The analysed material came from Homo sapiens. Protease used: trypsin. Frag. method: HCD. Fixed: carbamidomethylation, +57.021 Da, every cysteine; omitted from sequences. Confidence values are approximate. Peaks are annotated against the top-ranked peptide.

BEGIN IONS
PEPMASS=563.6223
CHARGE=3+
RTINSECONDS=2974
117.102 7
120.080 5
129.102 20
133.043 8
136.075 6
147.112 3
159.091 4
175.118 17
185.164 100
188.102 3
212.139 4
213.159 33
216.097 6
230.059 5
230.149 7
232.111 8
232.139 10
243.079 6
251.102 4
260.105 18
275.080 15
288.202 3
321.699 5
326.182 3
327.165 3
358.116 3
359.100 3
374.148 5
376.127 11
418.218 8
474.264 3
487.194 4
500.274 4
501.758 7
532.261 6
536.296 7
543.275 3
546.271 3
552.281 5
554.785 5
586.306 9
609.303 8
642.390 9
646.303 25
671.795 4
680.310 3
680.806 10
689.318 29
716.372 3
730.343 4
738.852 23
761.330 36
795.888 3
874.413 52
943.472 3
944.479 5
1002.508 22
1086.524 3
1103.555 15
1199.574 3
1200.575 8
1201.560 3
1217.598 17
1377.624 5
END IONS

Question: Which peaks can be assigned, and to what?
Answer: imm. C(cam) = 133.043; imm. W = 159.091; y1 = 175.118; a2 = 185.164; int NT-CO = 188.102; int TK-H2O = 212.139; b2 = 213.159; int NT = 216.097; int TK = 230.149; int VC-CO = 232.111; y2 = 232.139; int VC = 260.105; int CN = 275.080; int CNT-H2O = 358.116; int VCN = 374.148; int CNT = 376.127; y3 = 418.218; y8++ = 501.758; y4 = 532.261; y9-H2O++ = 543.275; y9++ = 552.281; y10++ = 609.303; y5 = 646.303; y11-H2O++ = 680.310; y11-NH3++ = 680.806; y11++ = 689.318; y12-NH3++ = 730.343; y12++ = 738.852; y6 = 761.330; y7 = 874.413; y8 = 1002.508; y9-NH3 = 1086.524; y9 = 1103.555; y10-NH3 = 1200.575; y10 = 1217.598; y11 = 1377.624

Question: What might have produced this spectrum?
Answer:
1. VIVCNTKLDNNWGR (99%)

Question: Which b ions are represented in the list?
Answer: b2.